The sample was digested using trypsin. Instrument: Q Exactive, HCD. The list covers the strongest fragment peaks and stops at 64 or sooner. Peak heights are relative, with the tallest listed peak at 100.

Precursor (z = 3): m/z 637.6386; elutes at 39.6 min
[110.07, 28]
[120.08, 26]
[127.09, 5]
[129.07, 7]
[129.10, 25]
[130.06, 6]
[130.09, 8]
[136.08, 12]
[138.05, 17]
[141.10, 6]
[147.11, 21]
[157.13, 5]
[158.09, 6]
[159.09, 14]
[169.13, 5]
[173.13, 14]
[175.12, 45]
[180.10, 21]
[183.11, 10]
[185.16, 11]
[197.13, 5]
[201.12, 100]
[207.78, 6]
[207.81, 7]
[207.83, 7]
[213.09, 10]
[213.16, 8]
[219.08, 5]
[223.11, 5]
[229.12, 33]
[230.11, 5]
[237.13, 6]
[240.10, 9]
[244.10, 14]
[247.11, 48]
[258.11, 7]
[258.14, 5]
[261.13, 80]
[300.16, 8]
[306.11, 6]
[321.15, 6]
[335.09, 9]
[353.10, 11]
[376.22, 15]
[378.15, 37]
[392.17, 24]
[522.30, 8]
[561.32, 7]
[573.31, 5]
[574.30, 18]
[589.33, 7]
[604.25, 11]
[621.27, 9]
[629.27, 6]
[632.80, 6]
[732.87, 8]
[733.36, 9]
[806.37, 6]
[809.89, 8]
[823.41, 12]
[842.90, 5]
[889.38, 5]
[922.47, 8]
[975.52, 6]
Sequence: DLAM(ox)SIC(cam)EHYVTVTQK 0.90
Mods: oxidation on M4 and carbamidomethylation on C7
Molecular formula: C81H131N21O28S2
Calculated monoisotopic mass: 1909.8914 Da
Matched intensity: 34%
Bonds covered: 7 of 15
Assignments: 201.12: a2, 229.12: b2, 110.07: Imm-H, 129.10: y1-18, 147.11: y1, 180.10: y3-17(2+), 376.22: y3, 136.08: Imm-Y, 732.87: y12(2+), 300.16: b3, 130.09: y1-17, 806.37: y13(2+), 632.80: y10(2+), 306.11: internal-AM(ox)S, 975.52: y8, 258.14: y2-17